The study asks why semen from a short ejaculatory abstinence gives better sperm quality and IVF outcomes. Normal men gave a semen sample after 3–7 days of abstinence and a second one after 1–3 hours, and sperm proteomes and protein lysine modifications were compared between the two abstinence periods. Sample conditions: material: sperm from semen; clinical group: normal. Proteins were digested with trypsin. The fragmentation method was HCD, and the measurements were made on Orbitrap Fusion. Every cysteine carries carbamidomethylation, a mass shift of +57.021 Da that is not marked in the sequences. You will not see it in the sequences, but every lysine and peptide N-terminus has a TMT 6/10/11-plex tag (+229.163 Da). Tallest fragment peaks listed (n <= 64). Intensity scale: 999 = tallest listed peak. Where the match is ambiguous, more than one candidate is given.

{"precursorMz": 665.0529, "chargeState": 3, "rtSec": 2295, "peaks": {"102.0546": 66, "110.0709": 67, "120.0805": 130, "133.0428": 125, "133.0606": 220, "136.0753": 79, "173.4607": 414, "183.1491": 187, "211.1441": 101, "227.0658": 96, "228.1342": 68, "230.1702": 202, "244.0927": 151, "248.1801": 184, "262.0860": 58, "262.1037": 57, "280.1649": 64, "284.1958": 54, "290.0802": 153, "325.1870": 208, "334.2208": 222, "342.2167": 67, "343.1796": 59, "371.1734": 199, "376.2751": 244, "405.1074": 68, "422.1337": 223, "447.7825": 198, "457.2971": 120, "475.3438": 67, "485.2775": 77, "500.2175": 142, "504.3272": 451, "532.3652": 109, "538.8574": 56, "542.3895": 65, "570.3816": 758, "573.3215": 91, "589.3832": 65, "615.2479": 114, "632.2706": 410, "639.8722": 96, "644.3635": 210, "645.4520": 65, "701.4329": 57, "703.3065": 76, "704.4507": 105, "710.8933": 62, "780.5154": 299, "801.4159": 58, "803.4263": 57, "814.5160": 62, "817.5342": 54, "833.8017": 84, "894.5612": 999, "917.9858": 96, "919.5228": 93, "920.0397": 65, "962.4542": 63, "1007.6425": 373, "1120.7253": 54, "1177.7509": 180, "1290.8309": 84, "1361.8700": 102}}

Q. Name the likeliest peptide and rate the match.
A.
1) LNLPINIIGLAPLCEN 0.99

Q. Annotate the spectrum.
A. y1 = 133.06, y2 = 262.10, y3 = 422.13, y5 = 632.27, y6 = 703.31, b2 = 457.30, b3 = 570.38, b5 = 780.52, b6 = 894.56, b7 = 1007.64, b8 = 1120.73, b9 = 1177.75, b10 = 1290.83, b11 = 1361.87, y2-H2O = 244.09, y3-NH3 = 405.11, y5-NH3 = 615.25, a3 = 542.39, int LP-CO = 183.15, int LP = 211.14, int NL = 228.13, int CE-CO = 262.09, int IIG = 284.20, int CE = 290.08, int NLP = 325.19, int PLC = 371.17, int PLCE = 500.22, imm E = 102.05, imm C(cam) = 133.04, cleaved tag = 230.17